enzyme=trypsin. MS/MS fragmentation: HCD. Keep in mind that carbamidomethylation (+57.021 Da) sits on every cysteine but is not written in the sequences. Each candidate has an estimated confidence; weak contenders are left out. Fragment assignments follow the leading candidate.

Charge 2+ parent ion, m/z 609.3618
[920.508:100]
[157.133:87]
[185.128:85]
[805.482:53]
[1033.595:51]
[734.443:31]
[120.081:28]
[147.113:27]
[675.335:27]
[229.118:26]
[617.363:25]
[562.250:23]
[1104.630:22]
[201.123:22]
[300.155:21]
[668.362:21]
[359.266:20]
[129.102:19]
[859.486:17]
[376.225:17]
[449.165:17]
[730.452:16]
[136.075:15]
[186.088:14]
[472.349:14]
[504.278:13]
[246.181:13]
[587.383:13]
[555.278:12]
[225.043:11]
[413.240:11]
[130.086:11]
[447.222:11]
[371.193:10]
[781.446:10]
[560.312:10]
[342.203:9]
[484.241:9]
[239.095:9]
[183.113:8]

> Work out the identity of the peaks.
- 147.113: y1 +K
- 246.181: y2 +V
- 359.266: y3 +L
- 472.349: y4 +I
- 734.443: y6 +FD
- 805.482: y7 +A
- 920.508: y8 +D
- 1033.595: y9 +I
- 1104.630: y10 +A
- 185.128: b2 +LA
- 413.240: b4 +ID
- 129.102: y1-H2O
- 130.086: y1-NH3
- 157.133: a2
- 201.123: internal ID-CO
- 229.118: internal ID
- 300.155: internal AID
- 342.203: internal DIL
- 371.193: internal AIDA
- 447.222: internal IDAF
- 449.165: internal DAFD
- 120.081: immonium F

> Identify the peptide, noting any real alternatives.
LAIDAFDILVK (prob. 99%)
Likely co-fragmented peptide: APSALDLLGQELLQTQK (3+), giving y4 504.278, b6 555.278, y5 617.363, b7 668.362, b8 781.446, y7 859.486